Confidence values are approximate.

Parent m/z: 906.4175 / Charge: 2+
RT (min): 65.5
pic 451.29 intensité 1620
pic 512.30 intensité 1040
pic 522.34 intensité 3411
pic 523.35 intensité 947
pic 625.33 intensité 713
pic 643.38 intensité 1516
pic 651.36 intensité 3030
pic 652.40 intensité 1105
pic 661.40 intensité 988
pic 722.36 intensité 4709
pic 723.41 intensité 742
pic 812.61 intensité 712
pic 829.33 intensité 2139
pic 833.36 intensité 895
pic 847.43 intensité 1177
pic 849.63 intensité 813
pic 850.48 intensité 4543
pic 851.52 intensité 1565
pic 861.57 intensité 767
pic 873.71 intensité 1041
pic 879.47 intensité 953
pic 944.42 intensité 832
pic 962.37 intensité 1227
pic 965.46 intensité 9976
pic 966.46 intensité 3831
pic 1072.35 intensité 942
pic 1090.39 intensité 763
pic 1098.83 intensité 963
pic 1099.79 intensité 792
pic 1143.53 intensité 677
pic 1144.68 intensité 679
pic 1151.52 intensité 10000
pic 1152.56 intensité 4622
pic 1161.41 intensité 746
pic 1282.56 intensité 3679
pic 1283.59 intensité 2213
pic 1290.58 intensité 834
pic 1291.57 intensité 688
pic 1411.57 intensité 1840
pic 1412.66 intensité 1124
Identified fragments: 451.29 is y3 +YLR; 522.34 is y4 +A; 651.36 is y5 +E; 722.36 is y6 +A; 850.48 is y7 +Q; 965.46 is y8 +D; 1151.52 is y9 +W; 1282.56 is y10 +M; 1411.57 is y11 +E; 661.40 is b6; 847.43 is b7 +W; 962.37 is b8 +D; 1090.39 is b9 +Q; 1161.41 is b10 +A; 1290.58 is b11 +E; 833.36 is y7-NH3; 812.61 is y13-H2O 2+; 512.30 is b5-H2O; 643.38 is b6-H2O; 829.33 is b7-H2O; 944.42 is b8-H2O; 1072.35 is b9-H2O; 1143.53 is b10-H2O; 523.35 is y4 isotope; 652.40 is y5 isotope; 723.41 is y6 isotope; 851.52 is y7 isotope; 966.46 is y8 isotope; 1152.56 is y9 isotope; 1283.59 is y10 isotope; 1291.57 is b11 isotope; 1412.66 is y11 isotope
Top candidate: LGTEEMWDQAEAYLR (confidence 99%)
Mods: none
Mass error: +0.5 ppm
Intensity explained: 92%
Species: Trypanosoma cruzi

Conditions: Species of origin: Trypanosoma cruzi Dm28c. Sample conditions: strain: Dm28c; genotype: wild type. Protease: trypsin. The experiment used LTQ Orbitrap XL ETD as its mass spectrometer. Fragment m/z values are accurate only to about 0.5.